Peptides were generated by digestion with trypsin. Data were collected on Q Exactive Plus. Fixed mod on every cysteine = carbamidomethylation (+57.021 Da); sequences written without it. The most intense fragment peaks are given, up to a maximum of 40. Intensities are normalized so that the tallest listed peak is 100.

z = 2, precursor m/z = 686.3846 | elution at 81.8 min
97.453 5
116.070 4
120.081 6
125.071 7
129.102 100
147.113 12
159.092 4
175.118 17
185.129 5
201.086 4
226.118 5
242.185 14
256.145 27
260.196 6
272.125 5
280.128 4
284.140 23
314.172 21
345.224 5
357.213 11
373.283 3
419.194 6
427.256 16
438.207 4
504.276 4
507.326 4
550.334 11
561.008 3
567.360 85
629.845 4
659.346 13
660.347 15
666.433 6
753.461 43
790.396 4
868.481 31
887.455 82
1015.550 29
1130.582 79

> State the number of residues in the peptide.
Residue count: 12.

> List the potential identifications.
LKDFDSVPPVVR
ID confidence: very high

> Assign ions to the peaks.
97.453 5 n/a
116.070 4 n/a
120.081 6 imm. F
125.071 7 n/a
129.102 100 n/a
147.113 12 n/a
159.092 4 n/a
175.118 17 y1
185.129 5 n/a
201.086 4 n/a
226.118 5 n/a
242.185 14 b2
256.145 27 n/a
260.196 6 n/a
272.125 5 n/a
280.128 4 n/a
284.140 23 n/a
314.172 21 n/a
345.224 5 n/a
357.213 11 b3
373.283 3 n/a
419.194 6 n/a
427.256 16 n/a
438.207 4 n/a
504.276 4 b4
507.326 4 n/a
550.334 11 y5-NH3
561.008 3 n/a
567.360 85 y5
629.845 4 y11^2
659.346 13 n/a
660.347 15 n/a
666.433 6 y6
753.461 43 y7
790.396 4 n/a
868.481 31 y8
887.455 82 n/a
1015.550 29 y9
1130.582 79 y10

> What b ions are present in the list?
b2, b3 and b4.

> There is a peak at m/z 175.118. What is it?
The annotation at m/z 175.118 is y1, which stands for the last residue (R), charge 1+.

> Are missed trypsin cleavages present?
1, namely after K2.

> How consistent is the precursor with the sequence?
The theoretical m/z is 686.3852, which gives an error of -0.8 ppm.